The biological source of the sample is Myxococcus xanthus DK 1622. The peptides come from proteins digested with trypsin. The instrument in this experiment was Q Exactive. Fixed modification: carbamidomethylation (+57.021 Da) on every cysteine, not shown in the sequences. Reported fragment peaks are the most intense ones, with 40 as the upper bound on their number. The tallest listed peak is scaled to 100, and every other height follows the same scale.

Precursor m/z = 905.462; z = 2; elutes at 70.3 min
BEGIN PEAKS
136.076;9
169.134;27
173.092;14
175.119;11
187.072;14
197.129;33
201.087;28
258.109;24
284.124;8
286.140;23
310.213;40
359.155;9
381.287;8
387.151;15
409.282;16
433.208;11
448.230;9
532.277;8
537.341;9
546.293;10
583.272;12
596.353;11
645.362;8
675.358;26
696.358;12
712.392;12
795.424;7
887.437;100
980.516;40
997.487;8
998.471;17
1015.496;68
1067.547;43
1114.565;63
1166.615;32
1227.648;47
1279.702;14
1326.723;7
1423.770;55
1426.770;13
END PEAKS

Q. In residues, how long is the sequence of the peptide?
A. The peptide has 16 residues.

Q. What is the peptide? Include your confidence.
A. AEGEPVLVQPDNLSWR
Confidence in the match: confident

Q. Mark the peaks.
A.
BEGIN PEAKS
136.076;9 [unassigned]
169.134;27 [internal PV-28]
173.092;14 [a2]
175.119;11 [y1]
187.072;14 [internal EG]
197.129;33 [internal PV]
201.087;28 [b2]
258.109;24 [b3]
284.124;8 [internal GEP]
286.140;23 [unassigned]
310.213;40 [internal PVL]
359.155;9 [a4]
381.287;8 [unassigned]
387.151;15 [b4]
409.282;16 [internal PVLV]
433.208;11 [unassigned]
448.230;9 [y3]
532.277;8 [unassigned]
537.341;9 [internal PVLVQ]
546.293;10 [unassigned]
583.272;12 [b6]
596.353;11 [unassigned]
645.362;8 [unassigned]
675.358;26 [y5]
696.358;12 [b7]
712.392;12 [y12^2]
795.424;7 [b8]
887.437;100 [y7]
980.516;40 [unassigned]
997.487;8 [y8-18]
998.471;17 [y8-17]
1015.496;68 [y8]
1067.547;43 [unassigned]
1114.565;63 [y9]
1166.615;32 [unassigned]
1227.648;47 [y10]
1279.702;14 [unassigned]
1326.723;7 [y11]
1423.770;55 [y12]
1426.770;13 [unassigned]
END PEAKS
Probable co-eluting peptide: VDAVFIVSPAESPPVQR (2+, m/z 905.99): b3 at 286.140, b5 at 532.277, y5 at 596.353, b6 at 645.362, y9 at 980.516, y10 at 1067.547, y11 at 1166.615, y12 at 1279.702, y13 at 1426.770